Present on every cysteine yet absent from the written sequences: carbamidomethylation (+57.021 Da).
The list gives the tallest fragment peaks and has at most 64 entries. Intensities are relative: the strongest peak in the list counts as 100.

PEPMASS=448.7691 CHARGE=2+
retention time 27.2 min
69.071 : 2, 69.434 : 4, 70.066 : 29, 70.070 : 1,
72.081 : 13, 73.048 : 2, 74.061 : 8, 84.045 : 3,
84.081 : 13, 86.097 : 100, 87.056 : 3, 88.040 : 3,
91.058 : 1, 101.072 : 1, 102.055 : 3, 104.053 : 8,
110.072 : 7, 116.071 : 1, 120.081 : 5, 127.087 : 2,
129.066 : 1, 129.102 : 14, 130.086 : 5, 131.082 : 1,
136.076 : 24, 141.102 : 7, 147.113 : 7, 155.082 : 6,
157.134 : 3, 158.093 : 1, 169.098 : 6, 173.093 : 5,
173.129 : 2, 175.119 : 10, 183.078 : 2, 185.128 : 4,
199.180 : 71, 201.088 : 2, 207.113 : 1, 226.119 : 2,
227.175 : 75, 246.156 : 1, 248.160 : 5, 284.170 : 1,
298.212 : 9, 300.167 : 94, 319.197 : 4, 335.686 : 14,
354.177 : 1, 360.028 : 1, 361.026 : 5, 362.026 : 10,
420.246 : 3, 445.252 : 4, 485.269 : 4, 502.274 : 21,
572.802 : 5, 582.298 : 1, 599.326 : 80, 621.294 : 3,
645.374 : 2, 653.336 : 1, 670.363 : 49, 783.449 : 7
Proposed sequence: ILAPGAQAR
ID confidence: 99%
Molecular formula: C39H69N13O11 | Monoisotopic mass: 895.5240 Da | Precursor mass error: -0.3 ppm | Share of listed intensity explained: 77% | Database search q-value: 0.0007 | Observed mass: 895.524 Da | Residues whose order the peaks leave open: A6-Q7
Peak assignments:
imm. P	70.066
imm. Q-NH3	84.045
imm. L/I	86.097
imm. Q	101.072
int(PG-CO)	127.087
int(GA)	129.066
int(AP-CO)	141.102
int(PG)	155.082
int(LA-CO)	157.134
y1-NH3+	158.093
int(AP)	169.098
y1+	175.119
int(LA)	185.128
a2+	199.180
int(APG)	226.119
b2+	227.175
y2+	246.156
b3+	298.212
y6++	300.167
y7++	335.686
int(PGAQ)	354.177
y4+	445.252
y5+	502.274
y6-NH3+	582.298
y6+	599.326
y7-NH3+	653.336
y7+	670.363
y8+	783.449

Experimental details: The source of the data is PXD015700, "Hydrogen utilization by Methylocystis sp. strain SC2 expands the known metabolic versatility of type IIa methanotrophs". Material from Methylocystis hydrogenophila was analysed. Conditions of this sample: strain: SC2; material: cells. Enzyme used for proteolysis: trypsin. Source instrument: Q Exactive.